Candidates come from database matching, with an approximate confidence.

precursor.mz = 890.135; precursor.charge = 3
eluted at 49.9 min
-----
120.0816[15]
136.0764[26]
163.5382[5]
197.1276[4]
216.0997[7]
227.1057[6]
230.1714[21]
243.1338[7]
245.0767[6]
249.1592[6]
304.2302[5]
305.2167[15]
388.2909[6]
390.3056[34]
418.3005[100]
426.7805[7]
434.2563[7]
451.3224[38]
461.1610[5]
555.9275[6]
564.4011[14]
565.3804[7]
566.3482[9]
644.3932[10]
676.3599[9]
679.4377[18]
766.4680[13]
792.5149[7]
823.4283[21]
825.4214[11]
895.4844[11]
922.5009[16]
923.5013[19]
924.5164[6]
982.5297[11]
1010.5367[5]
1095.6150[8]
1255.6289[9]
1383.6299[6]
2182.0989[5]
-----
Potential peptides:
1. [+304.2071]-IFSQDSLC[+57.0215]SQENYIIDK[+304.2071], 0.99
Monoisotopic mass: 2667.3711 Da
Bond coverage: 9 of 16
Source protein: R3H domain containing 1 (R3hdm1, E9Q9Q2)
Residues: 297-313
Protein's organism: Mus musculus
Order not fixed by the main ion series: F2-D5, S9-Y13
Fragment annotation:
120.0816 immonium F
136.0764 immonium Y
216.0997 int. SQ
305.2167 cleaved tag
390.3056 a1
418.3005 b1
451.3224 y1
566.3482 y2
679.4377 y3
792.5149 y4
895.4844 b5
982.5297 b6
1095.6150 b7
1255.6289 b8
Looks chimeric with: [+304.2071]-EGQGFVSEDEYLEISDIK[+304.2071] (3+), giving b4 676.3599, y4 766.4680, b5 823.4283, b6 922.5009

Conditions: Sample species: Mus musculus. Medial prefrontal cortex lysed in SDS buffer with protease inhibitors, reduced with DTT, alkylated with iodoacetamide, acetone precipitated, digested, TMT labelled; LC-MS/MS on Orbitrap Fusion Lumos. Recorded for this sample: material: medial prefrontal cortex. The proteins had been digested by trypsin. Source instrument: Orbitrap Fusion Lumos.